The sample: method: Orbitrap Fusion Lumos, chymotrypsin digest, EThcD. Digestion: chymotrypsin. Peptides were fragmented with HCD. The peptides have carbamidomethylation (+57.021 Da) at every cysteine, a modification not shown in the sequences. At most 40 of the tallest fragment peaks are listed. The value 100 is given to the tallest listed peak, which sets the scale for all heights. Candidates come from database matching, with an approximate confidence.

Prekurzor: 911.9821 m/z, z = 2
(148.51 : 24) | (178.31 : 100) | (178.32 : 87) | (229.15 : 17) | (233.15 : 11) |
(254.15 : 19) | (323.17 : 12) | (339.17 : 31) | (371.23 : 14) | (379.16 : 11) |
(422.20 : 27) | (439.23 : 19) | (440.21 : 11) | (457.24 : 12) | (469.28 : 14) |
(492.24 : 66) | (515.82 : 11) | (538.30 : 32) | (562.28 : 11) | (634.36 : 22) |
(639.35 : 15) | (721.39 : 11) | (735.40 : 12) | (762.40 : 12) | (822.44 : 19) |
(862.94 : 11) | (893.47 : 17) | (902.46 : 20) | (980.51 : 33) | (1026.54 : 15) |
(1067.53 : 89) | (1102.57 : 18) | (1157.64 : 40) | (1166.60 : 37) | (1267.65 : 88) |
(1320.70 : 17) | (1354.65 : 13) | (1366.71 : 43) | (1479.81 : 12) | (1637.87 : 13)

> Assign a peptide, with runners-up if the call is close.
GQGTLVTVSSASTKGPSVF
Confidence in the match: 99%
Other possibilities: none in contention

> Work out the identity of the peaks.
371.23 (int. GTLV); 439.23 (b5-H2O); 440.21 (b5-NH3); 457.24 (b5); 538.30 (b6-H2O); 634.36 (y6); 639.35 (b7-H2O); 735.40 (y7); 822.44 (y8); 893.47 (y9); 980.51 (y10); 1067.53 (y11); 1166.60 (y12); 1267.65 (y13); 1366.71 (y14); 1479.81 (y15); 1637.87 (y17)

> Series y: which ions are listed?
y6, y7, y8, y9, y10, y11, y12, y13, y14, y15 and y17.

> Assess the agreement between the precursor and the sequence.
Calculated m/z 911.9809 implies an error of +1.3 ppm.